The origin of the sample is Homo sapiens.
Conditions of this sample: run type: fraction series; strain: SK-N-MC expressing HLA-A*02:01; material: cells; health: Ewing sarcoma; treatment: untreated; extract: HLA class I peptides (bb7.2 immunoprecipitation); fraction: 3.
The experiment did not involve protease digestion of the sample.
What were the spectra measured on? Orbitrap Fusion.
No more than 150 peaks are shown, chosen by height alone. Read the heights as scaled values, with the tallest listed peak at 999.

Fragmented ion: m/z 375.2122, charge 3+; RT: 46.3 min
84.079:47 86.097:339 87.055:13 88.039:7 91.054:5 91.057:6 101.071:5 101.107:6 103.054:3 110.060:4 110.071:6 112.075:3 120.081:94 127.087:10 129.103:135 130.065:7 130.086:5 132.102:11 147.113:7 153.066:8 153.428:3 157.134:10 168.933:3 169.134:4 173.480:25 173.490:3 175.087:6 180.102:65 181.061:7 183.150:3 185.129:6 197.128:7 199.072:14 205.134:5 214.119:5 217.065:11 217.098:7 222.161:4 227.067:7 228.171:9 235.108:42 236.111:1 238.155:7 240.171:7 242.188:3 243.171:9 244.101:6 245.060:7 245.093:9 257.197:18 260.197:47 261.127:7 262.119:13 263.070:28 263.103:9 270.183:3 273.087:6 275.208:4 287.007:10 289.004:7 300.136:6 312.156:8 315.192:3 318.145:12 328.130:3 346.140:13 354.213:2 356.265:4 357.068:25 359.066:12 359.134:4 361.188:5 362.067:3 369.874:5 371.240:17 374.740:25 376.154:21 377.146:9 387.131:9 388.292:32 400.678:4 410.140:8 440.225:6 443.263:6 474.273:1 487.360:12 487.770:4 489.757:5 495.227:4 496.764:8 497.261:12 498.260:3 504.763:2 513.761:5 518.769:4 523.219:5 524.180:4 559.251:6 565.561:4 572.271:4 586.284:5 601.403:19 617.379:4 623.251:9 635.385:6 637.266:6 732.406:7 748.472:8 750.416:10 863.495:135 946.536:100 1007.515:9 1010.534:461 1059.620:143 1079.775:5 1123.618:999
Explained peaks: 86.097 L/I immonium | 87.055 N immonium | 88.039 D immonium | 101.107 K immonium | 120.081 F immonium | 132.102 y1 | 197.128 b2-CH4SO | 242.188 y2-H2O | 243.171 y2-NH3 | 260.197 y2 | 261.127 b2 | 312.156 b3-CH4SO | 356.265 int VKK | 361.188 int FNV | 377.146 int DFN | 388.292 y3 | 410.140 int M(ox)DF | 487.360 y4 | 495.227 a4 | 496.764 b8++ | 497.261 y8-NH3++ | 523.219 b4 | 524.180 int M(ox)DFN | 601.403 y5 | 637.266 b5 | 748.472 y6 | 863.495 y7 | 946.536 y8-CH4SO | 1010.534 y8 | 1123.618 prec
Proposed peptide: IM(ox)DFNVKKL (high)
Mods: oxidation on M2 | Chemical formula: C51H86N12O14S | Mass error: +3.6 ppm | Share of listed intensity explained: 70% | Protein's organism: Homo sapiens | Stretches of unproven order: none